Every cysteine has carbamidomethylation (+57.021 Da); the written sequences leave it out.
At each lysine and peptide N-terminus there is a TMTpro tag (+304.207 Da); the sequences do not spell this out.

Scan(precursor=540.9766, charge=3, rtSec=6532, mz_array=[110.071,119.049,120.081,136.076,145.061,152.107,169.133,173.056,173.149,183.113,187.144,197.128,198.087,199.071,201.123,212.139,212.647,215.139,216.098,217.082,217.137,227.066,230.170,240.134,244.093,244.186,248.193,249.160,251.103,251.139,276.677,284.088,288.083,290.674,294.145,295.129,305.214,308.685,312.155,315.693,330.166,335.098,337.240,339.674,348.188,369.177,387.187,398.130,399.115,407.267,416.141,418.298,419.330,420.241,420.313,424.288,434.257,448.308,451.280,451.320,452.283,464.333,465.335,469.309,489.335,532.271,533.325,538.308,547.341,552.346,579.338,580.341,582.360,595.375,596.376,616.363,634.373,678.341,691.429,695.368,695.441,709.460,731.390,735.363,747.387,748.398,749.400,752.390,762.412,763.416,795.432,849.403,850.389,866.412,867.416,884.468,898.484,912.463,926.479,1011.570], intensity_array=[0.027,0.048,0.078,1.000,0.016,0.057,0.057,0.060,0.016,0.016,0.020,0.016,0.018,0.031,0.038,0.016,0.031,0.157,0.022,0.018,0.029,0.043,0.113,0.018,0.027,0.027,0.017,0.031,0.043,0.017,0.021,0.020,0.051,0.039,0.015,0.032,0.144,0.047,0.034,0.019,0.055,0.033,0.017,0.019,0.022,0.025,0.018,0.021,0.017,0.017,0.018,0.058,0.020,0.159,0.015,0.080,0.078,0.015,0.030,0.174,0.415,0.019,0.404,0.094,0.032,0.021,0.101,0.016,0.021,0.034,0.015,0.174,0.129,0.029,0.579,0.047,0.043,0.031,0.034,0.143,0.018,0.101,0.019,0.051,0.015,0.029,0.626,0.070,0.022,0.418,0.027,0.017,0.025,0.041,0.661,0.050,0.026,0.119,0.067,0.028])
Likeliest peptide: ELTDYLMK (95%)
Mods: only the fixed ones | Theoretical neutral mass: 1619.9090 Da | Mass error: -0.6 ppm | Precursor neutral mass: 1619.908 Da | Order taken from the database: T3-D4
Peaks accounted for: 136.08 [Y immonium]; 305.21 [intact tag]; 312.16 [int. LTD-18]; 330.17 [int. LTD]; 434.26 [b1]; 451.32 [y1]; 547.34 [b2]; 582.36 [y2]; 695.44 [y3]; 763.42 [b4]; 898.48 [a5]; 926.48 [b5]

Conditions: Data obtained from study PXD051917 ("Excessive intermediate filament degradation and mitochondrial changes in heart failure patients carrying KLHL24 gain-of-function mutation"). Sample source (organism): Homo sapiens. Protein digestion was performed with trypsin. Peptides were fragmented with HCD and the spectra were recorded on Orbitrap Exploris 480.